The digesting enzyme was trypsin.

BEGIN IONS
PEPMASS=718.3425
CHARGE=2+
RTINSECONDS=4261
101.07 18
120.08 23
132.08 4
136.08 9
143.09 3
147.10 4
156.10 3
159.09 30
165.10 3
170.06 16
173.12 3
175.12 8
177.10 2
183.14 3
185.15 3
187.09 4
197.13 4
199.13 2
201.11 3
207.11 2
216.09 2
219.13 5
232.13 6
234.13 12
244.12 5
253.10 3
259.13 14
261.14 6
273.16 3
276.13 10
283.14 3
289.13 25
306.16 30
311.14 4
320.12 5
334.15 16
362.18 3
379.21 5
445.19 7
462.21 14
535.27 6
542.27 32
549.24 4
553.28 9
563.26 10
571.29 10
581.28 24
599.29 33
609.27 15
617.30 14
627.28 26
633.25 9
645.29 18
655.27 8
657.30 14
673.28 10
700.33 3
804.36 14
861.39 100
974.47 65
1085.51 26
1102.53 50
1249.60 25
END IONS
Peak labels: 175.12: y1; 379.21: y3; 542.27: y4; 657.30: y5; 804.36: y6; 861.39: y7; 974.47: y8; 1102.53: y9; 1249.60: y10; 334.15: b2; 462.21: b3; 362.18: y3-NH3; 1085.51: y9-NH3; 445.19: b3-NH3; 306.16: a2; 276.13: FQ internal; 283.14: YF-CO internal; 311.14: YF internal; 320.12: GFD internal; 101.07: imm Q; 120.08: imm F; 136.08: imm Y; 159.09: imm W
Proposed sequence: WFQIGFDYFGR (prob. 99%)
Measured neutral mass: 1434.670 Da; Order taken from the database: F9-G10